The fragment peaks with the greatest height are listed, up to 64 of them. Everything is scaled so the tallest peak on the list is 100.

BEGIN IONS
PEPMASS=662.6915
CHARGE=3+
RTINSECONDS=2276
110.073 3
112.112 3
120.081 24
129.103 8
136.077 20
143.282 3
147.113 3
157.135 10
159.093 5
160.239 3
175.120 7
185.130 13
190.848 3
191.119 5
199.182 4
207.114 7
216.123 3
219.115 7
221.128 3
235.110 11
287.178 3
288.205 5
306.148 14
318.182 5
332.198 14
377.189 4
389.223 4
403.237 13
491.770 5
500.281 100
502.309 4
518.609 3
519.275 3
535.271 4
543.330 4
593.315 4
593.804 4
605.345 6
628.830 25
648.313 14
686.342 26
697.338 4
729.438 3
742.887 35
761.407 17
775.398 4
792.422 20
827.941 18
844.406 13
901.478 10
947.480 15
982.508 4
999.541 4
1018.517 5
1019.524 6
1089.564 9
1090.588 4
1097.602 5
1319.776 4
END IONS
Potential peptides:
#1 ALFAVLDAADPAFAANRPR - near certain
PTMs: none; Explained intensity: 59%; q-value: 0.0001; Order not shown by the fragments: A1-L2, A9-D10, P11-P18
Interpreted peaks: 500.281 (y9++), 742.887 (y14++), 686.342 (y13++), 628.830 (y12++), 120.081 (imm(F)), 792.422 (y15++), 827.941 (y16++), 332.198 (b3), 403.237 (b4), 185.130 (b2), 157.135 (a2), 901.478 (y17++), 219.115 (int FA), 175.120 (y1), 318.182 (int FAV), 491.770 (y9-NH3++), 191.119 (int FA-CO), 502.309 (b5), 999.541 (y9), 593.315 (y11++)
Apparently also in the isolation window: YAAAWIEAAMAR/2 at m/z 662.33, with 235.110 (b2), 306.148 (b3), 519.275 (y5), 648.313 (y6), 761.407 (y7), 947.480 (y8), 1018.517 (y9), 1089.564 (y10)

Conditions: Sample conditions: material: cells; genotype: wild type; treatment: electron donor: methanol; dose: 20 mM; medium: sulfate basal medium with cobalt and vitamin B12; time: mid-exponential phase. For digestion, trypsin was used. Precursors were fragmented using HCD; instrument: Orbitrap Exploris 480.